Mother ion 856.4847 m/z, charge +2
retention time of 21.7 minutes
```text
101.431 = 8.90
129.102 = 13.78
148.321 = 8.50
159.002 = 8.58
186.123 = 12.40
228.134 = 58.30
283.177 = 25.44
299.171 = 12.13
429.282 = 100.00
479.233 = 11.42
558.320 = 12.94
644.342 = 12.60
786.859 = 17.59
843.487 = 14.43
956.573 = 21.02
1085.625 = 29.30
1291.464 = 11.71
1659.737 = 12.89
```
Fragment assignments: 129.102 -> y1-H2O, 186.123 -> int. GK, 228.134 -> b2, 283.177 -> int. PGK, 299.171 -> b3, 429.282 -> y4, 558.320 -> y5, 843.487 -> y8, 956.573 -> y9, 1085.625 -> y10
Interpretation: LNATNIELATIEPGKK [probable, 90%]
Mods: none; Formula: C75H130N20O25; Theoretical neutral mass: 1710.9516 Da; Precursor error: +1.9 ppm; Cleavages seen: 7 of 15; Protein: Proteasome subunit alpha type (psma5.L, A0A8J0U5J3); Location: 210-225; Species: Xenopus laevis; Measured neutral mass: 1710.955 Da

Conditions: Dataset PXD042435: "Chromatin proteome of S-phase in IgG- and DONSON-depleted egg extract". The analysed material came from Xenopus laevis. Sample details: material: egg extract replicating chromatin; fraction: band 10. The proteins had been digested by trypsin. What were the spectra measured on? Orbitrap Fusion Lumos.